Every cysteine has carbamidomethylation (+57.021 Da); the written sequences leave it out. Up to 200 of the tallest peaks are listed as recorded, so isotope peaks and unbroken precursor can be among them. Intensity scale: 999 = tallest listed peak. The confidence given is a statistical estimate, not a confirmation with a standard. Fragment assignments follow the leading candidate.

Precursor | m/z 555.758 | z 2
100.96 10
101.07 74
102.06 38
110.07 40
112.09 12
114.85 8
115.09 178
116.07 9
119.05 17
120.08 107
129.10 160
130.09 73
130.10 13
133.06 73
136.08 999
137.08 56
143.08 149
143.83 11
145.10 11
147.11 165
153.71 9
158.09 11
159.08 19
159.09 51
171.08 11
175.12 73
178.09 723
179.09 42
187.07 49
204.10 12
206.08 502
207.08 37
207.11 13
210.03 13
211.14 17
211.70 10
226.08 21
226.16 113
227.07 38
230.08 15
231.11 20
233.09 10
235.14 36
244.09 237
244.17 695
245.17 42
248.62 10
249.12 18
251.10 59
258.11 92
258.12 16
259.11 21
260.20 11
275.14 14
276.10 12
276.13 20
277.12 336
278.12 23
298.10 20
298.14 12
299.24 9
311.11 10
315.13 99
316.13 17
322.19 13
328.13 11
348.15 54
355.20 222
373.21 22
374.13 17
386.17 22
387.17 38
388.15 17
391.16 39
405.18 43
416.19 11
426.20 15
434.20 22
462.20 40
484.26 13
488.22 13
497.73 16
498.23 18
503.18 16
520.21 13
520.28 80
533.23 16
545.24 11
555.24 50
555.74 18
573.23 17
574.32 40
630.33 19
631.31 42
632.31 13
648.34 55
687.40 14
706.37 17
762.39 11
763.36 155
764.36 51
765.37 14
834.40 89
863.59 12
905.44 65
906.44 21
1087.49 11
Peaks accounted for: 101.07 imm Q | 102.06 imm E | 115.09 internal AA-CO | 120.08 imm F | 129.10 y1-H2O | 130.09 y1-NH3 | 136.08 imm Y | 137.08 imm Y+i | 143.08 internal AA | 147.11 y1 | 159.08 internal AD-CO | 178.09 a1 | 179.09 a1+i | 187.07 internal AD | 206.08 b1 | 207.08 b1+i | 226.16 y2-H2O | 244.09 internal DQ | 244.17 y2 | 245.17 y2+i | 249.12 a2 | 258.11 internal AAD | 259.11 b2-H2O | 276.13 internal QF | 277.12 b2 | 278.12 b2+i | 315.13 internal ADQ | 316.13 internal ADQ+i | 348.15 b3 | 355.20 y3-H2O | 373.21 y3 | 386.17 internal AADQ | 387.17 internal QFE-H2O | 391.16 internal DQF | 405.18 internal QFE | 462.20 internal ADQF | 520.28 y4 | 573.23 b5-H2O | 630.33 y5-H2O | 631.31 y5-NH3 | 632.31 y5-NH3+i | 648.34 y5 | 763.36 y6 | 764.36 y6+i | 765.37 y6+2i | 834.40 y7 | 905.44 y8 | 906.44 y8+i
Possible sequences:
  (ac)-YAADQFEPK, probability 99%
Modifications: acetylation on the N-terminus
Theoretical neutral mass: 1109.5029 Da
Bond coverage: 8 of 8
From protein: Klotho (KL, Q9UEF7)
Protein positions: 930-938
Protein's organism: Homo sapiens
Neutral mass: 1109.501 Da
Order not shown by the fragments: none

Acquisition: The sample material stems from Homo sapiens. Recorded for this sample: method: PRM, Q Exactive, gel band 75-150 kDa; material: recombinant human full-length alpha-Klotho protein (control). Protease used: trypsin. Fragmentation used: HCD.